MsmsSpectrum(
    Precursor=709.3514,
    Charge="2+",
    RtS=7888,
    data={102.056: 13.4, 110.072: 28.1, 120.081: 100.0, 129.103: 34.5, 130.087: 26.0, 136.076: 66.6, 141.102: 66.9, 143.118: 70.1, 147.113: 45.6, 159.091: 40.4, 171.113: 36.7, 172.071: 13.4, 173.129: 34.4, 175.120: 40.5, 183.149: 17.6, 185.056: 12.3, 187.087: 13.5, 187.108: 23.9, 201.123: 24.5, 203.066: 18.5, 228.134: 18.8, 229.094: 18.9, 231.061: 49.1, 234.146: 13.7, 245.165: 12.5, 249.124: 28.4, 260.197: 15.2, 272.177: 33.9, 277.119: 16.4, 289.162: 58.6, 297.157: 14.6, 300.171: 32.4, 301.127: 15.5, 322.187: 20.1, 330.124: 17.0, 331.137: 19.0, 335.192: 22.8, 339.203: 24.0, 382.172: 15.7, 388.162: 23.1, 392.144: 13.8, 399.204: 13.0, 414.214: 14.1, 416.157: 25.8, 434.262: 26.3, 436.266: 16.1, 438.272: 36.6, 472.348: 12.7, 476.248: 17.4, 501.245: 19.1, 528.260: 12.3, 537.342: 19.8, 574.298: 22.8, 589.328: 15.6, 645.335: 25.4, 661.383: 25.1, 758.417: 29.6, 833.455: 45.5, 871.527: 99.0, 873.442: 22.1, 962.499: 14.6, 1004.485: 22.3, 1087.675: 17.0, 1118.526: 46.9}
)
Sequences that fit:
1. IWNMDLAGIDNR [very strong, 99%]
Theoretical neutral mass: 1416.6820 Da
Precursor mass error: +4.4 ppm
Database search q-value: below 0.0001
Measured neutral mass: 1416.688 Da
Explained peaks: 175.120 (y1), 289.162 (y2), 574.298 (y5), 645.335 (y6), 758.417 (y7), 873.442 (y8), 1004.485 (y9), 1118.526 (y10), 300.171 (b2), 414.214 (b3), 272.177 (a2), 159.091 (imm(W))
Probable co-eluting peptide: FEDVDINNAM[Oxidation]EPFLTAER, charge 3, m/z 709.66; its peaks: 277.119 (b2), 392.144 (b3), 476.248 (y4), 589.328 (y5), 833.455 (y7), 962.499 (y8)

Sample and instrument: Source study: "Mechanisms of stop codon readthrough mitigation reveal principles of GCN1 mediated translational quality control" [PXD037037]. The study covers Caenorhabditis elegans and Homo sapiens. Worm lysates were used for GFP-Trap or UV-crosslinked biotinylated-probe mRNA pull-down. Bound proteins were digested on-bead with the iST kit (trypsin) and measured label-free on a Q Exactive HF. The protein sample was treated with trypsin for digestion. MS2 spectra: HCD, acquired on Q Exactive HF.